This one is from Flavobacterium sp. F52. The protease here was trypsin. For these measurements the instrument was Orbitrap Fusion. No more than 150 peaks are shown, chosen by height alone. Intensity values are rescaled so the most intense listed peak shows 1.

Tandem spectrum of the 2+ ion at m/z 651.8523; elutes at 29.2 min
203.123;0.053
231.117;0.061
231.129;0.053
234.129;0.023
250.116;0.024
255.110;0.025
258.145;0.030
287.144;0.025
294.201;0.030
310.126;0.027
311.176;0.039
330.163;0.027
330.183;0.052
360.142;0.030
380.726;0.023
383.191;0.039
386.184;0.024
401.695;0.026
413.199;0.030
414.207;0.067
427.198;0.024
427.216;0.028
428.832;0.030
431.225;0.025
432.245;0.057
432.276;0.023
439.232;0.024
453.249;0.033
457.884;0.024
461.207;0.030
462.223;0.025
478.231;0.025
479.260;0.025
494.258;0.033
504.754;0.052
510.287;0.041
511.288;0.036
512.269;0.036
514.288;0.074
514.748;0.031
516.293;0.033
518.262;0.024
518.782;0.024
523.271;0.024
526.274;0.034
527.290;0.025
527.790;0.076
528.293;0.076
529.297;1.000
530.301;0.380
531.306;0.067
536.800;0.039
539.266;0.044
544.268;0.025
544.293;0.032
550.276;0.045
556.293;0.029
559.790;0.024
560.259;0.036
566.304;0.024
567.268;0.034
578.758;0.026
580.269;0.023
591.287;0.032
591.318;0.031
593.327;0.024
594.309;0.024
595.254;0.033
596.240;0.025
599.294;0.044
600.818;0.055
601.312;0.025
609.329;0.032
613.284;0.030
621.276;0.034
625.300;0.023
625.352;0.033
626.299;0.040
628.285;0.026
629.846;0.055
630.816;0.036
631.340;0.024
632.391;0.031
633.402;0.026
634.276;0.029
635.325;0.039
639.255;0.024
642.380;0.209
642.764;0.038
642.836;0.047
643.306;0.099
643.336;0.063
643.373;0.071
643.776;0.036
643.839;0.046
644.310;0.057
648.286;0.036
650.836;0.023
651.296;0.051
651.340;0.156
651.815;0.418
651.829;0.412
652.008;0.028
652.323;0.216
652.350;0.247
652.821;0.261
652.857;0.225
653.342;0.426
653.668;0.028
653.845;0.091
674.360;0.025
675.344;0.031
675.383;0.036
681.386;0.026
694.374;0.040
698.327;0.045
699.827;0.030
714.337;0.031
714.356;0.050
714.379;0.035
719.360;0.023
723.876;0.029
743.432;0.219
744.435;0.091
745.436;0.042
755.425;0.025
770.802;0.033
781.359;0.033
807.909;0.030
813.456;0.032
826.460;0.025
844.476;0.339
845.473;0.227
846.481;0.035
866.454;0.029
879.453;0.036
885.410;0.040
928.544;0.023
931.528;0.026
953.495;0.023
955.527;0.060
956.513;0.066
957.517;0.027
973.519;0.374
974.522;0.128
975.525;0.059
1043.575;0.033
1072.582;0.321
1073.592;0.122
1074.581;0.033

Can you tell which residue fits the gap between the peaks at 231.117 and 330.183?
Spacing 99.066 -> valine (V), residue mass 99.068.

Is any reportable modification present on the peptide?
Nope.

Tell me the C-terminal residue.
That is lysine (K).

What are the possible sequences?
MVVETTIPGVEK
ID confidence: 0.99

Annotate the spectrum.
432.25 → y4+
529.30 → y5+
642.38 → y6+
743.43 → y7+
844.48 → y8+
973.52 → y9+
1072.58 → y10+
536.80 → y10++
231.12 → b2+
330.18 → b3+
258.15 → y2-H2O+
512.27 → y5-NH3+
625.35 → y6-NH3+
826.46 → y8-H2O+
527.79 → y10-H2O++
643.31 → b6-H2O+
203.12 → a2+
643.34 → p-NH3++
330.16 → internal-VET
383.19 → internal-PGVE
528.29 → y10-H2O++ iso1
530.30 → y5+ iso1
531.31 → y5+ iso2
643.84 → p-NH3++ iso1
744.44 → y7+ iso1
745.44 → y7+ iso2
845.47 → y8+ iso1
846.48 → y8+ iso2
974.52 → y9+ iso1
975.53 → y9+ iso2
1073.59 → y10+ iso1